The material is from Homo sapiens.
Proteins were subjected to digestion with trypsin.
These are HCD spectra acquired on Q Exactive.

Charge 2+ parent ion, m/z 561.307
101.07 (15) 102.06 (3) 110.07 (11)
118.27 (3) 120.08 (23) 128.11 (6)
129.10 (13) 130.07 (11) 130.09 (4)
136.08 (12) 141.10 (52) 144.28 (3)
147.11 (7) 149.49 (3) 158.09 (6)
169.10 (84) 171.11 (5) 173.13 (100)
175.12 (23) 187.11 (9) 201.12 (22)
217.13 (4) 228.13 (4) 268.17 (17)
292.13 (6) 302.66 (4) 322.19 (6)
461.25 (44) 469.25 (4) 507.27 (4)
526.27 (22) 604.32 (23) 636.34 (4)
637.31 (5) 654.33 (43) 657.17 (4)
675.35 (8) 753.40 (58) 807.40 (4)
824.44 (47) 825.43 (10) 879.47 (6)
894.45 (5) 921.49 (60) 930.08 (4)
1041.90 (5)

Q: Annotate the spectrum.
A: y1 +K = 147.11 | y4 +SC(cam)L = 507.27 | y5 +F = 654.33 | y7 +VA = 824.44 | y8 +P = 921.49 | y8(2+) = 461.25 | b2 +SL = 201.12 | y1-H2O = 129.10 | y1-NH3 = 130.09 | y5-NH3 = 637.31 | y7-NH3 = 807.40 | a2 = 173.13 | VA internal = 171.11 | PVA internal = 268.17 | imm(F) = 120.08

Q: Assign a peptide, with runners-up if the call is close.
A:
#1 SLPVAFSC(cam)LK (0.85)
#2 SLPAVFSC(cam)LK (0.10)

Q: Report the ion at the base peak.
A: That's a2 at m/z 173.13, in other words the first 2 residues (SL), charge 1+, minus CO.

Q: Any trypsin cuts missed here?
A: The peptide contains none.